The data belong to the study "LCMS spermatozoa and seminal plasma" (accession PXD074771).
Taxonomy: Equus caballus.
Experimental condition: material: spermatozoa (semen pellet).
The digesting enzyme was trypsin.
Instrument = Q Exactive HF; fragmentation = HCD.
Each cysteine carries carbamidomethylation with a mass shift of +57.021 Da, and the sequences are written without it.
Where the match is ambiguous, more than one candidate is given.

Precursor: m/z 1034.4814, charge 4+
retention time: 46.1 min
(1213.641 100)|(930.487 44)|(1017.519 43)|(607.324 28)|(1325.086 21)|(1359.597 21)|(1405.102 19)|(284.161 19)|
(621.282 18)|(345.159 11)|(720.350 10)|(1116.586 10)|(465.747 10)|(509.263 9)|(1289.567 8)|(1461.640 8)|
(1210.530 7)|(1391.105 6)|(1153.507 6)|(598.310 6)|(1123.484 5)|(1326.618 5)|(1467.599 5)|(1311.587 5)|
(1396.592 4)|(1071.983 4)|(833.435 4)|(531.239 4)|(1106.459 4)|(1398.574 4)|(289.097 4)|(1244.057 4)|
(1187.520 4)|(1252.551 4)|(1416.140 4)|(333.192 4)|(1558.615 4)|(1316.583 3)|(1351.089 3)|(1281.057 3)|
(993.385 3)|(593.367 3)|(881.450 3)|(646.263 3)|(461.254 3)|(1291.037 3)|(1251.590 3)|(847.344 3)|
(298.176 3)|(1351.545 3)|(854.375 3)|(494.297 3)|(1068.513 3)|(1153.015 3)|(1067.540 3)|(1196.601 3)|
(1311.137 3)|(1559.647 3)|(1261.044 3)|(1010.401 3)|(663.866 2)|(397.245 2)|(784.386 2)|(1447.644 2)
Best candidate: ACLWDNSYLKPMEYSHFYNTGACIPVSPLVCQWK (99%)
Modifications: only the fixed ones | Molecular formula: C188H272N46O52S4 | Calculated mass: 4133.8937 Da | Error: +0.7 ppm | Matched intensity: 81% | Bond coverage: 23 of 33 | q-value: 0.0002 | From protein: Metalloproteinase inhibitor 2 (A0A3Q2H3B8) | Position in protein: 158-191 | Measured neutral mass: 4133.896 Da | Order not shown by the fragments: A1-L3, N6-S7, P11-F17, W33-K34
Ions assigned:
333.192,y2
461.254,y3
621.282,y4
720.350,y5
833.435,y6
930.487,y7
465.747,y7++
1017.519,y8
509.263,y8++
1116.586,y9
1213.641,y10
607.324,y10++
663.866,y11++
345.159,b3
531.239,b4
646.263,b5
847.344,b7
1010.401,b8
1123.484,b9
1251.590,b10
1071.983,b17++
1153.507,b18++
1210.530,b19++
1261.044,b20++
1289.567,b21++
1325.086,b22++
1405.102,b23++
1461.640,b24++
993.385,b8-NH3
1106.459,b9-NH3
1281.057,b21-NH3++
1396.592,b23-NH3++
284.161,int. PVS
289.097,int. CQ
298.176,int. SPL
397.245,int. IPVS
494.297,int. PVSPL
593.367,int. PVSPLV
784.386,int. PLVCQW